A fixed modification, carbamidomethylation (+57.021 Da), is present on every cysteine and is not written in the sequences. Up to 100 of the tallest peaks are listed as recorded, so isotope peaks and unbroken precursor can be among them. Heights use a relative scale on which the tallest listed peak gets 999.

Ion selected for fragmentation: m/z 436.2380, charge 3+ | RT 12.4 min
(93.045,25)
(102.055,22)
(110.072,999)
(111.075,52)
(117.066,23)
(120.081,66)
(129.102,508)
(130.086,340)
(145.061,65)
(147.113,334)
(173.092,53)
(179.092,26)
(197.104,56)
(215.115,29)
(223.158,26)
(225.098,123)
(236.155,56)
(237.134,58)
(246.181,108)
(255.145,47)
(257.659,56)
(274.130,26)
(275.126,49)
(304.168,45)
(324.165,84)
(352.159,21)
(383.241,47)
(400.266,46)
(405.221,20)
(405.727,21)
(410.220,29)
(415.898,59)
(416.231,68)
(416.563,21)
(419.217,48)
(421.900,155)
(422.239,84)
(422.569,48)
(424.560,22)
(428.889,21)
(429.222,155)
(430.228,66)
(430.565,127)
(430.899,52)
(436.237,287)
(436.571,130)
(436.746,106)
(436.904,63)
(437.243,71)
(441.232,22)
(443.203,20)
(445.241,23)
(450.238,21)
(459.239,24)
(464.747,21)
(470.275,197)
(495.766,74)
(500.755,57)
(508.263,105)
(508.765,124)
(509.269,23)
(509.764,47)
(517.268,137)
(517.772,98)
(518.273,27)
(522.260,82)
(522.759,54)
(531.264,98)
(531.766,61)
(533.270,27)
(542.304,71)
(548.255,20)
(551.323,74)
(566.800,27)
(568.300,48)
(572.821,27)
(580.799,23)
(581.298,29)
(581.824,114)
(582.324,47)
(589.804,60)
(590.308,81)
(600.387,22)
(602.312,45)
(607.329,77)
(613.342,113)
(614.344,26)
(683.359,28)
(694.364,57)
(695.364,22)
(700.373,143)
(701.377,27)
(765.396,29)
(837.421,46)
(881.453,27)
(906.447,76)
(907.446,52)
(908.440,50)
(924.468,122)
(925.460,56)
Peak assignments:
m/z 147.113: y1
m/z 246.181: y2
m/z 383.241: y3
m/z 470.275: y4
m/z 607.329: y5
m/z 304.168: y5^2
m/z 694.364: y6
m/z 765.396: y7
m/z 581.824: y10^2
m/z 145.061: b1
m/z 429.222: b3
m/z 215.115: b3^2
m/z 542.304: b4
m/z 613.342: b5
m/z 700.373: b6
m/z 837.421: b7
m/z 419.217: b7^2
m/z 924.468: b8
m/z 531.264: b9^2
m/z 580.799: b10^2
m/z 129.102: y1-H2O
m/z 130.086: y1-NH3
m/z 590.308: y5-NH3
m/z 572.821: y10-H2O^2
m/z 683.359: b6-NH3
m/z 410.220: b7-H2O^2
m/z 906.447: b8-H2O
m/z 522.260: b9-H2O^2
m/z 117.066: a1
m/z 430.565: prec-NH3^3
m/z 436.237: prec^3
m/z 197.104: internal SH-CO
m/z 225.098: internal SH
m/z 237.134: internal HV
m/z 324.165: internal SHV
m/z 110.072: imm H
m/z 111.075: imm H isotope
m/z 430.228: b3 isotope
m/z 430.899: prec-NH3^3 isotope
m/z 436.571: prec^3 isotope
m/z 436.904: prec^3 2nd isotope
m/z 522.759: b9-H2O^2 isotope
m/z 531.766: b9^2 isotope
m/z 581.298: b10^2 isotope
m/z 582.324: y10^2 isotope
m/z 614.344: b5 isotope
m/z 695.364: y6 isotope
m/z 701.377: b6 isotope
m/z 907.446: b8-H2O isotope
Best match: (+43.01)-TQRIASHSHVK 0.99
Formula: C54H91N21O17; Calculated monoisotopic mass: 1305.6902 Da; Intensity explained: 69%; Backbone bonds with an ion: 9 of 10; Protein match: RuvB-like 1 (RUVBL1, Q9Y265); Protein positions: 12-22

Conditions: The sample was prepared from Homo sapiens. The proteins underwent trypsin digestion. Method used for fragmentation: HCD.